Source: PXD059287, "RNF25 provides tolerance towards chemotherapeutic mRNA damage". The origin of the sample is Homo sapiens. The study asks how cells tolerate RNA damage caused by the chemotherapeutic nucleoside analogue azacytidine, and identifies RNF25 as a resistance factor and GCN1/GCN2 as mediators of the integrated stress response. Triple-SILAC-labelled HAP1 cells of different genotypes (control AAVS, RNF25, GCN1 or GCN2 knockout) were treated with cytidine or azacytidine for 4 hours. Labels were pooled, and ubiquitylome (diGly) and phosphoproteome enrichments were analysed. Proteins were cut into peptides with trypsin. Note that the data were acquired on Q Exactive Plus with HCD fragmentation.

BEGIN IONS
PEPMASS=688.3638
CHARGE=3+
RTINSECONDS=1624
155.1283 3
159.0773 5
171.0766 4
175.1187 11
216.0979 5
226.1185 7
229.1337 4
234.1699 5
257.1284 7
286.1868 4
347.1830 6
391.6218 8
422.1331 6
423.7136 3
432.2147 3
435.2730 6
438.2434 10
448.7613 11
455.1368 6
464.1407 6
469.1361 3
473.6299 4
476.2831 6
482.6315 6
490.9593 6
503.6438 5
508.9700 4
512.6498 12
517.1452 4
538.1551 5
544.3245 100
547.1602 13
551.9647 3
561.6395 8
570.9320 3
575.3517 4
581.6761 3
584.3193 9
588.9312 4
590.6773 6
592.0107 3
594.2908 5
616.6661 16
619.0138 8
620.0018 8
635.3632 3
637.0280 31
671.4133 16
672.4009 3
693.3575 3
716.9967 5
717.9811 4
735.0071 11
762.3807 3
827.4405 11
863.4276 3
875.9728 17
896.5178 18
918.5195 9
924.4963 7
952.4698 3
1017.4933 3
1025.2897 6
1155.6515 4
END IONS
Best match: SGAPPPSGSAVSTAPQPK[+8.0142]PADK[+8.0142]
Certainty: good, 90%
Mods: a heavy SILAC label on K18 and a heavy SILAC label on K22
Elemental formula: C76[13C]12H143N21[15N]4O31
Mass error: +1.4 ppm
Backbone bonds with an ion: 9 of 21
From protein: SRSF protein kinase 1 (SRPK1, Q96SB4)
Protein positions: 241-262
Taxon: Homo sapiens
Neutral mass: 2062.070 Da
Interpreted peaks:
mz,ion
155.1283,y1 +K[+8.0142]
438.2434,y4 +PAD
671.4133,y6 +PK[+8.0142]
896.5178,y8 +PQ
448.7613,y8^2
1155.6515,y11 +STA
827.4405,y17^2
875.9728,y18^2 +P
924.4963,y19^2 +P
616.6661,y19^3
216.0979,b3 +SGA
594.2908,b7
226.1185,int GAP